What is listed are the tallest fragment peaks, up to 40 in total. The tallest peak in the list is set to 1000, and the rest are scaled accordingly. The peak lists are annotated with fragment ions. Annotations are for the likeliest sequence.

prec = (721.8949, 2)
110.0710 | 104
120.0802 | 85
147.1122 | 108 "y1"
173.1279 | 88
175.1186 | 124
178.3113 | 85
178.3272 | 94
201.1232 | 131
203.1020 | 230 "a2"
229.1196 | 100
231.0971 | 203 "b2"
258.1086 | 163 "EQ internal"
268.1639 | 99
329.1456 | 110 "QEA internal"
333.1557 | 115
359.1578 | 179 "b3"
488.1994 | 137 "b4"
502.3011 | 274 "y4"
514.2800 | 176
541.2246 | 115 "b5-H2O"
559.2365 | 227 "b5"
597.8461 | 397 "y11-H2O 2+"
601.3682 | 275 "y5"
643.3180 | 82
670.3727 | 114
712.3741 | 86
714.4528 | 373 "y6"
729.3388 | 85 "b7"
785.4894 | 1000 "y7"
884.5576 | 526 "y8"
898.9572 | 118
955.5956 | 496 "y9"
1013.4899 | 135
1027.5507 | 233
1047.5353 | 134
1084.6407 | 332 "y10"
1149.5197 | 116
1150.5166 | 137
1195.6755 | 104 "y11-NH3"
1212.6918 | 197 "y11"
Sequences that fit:
* TEQEAVALVNQIK [almost certain, 99%]
Modified residues: none
Theoretical neutral mass: 1441.7777 Da
Share of listed intensity explained: 70%
Bonds covered: 9 of 12

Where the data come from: Organisms in this study: Yarrowia lipolytica and Rhodotorula toruloides. Experimental condition: strain: IFO0880; material: cells; method: label-free data-dependent acquisition, Orbitrap Fusion Lumos. The proteins had been digested by trypsin. MS/MS fragmentation: HCD.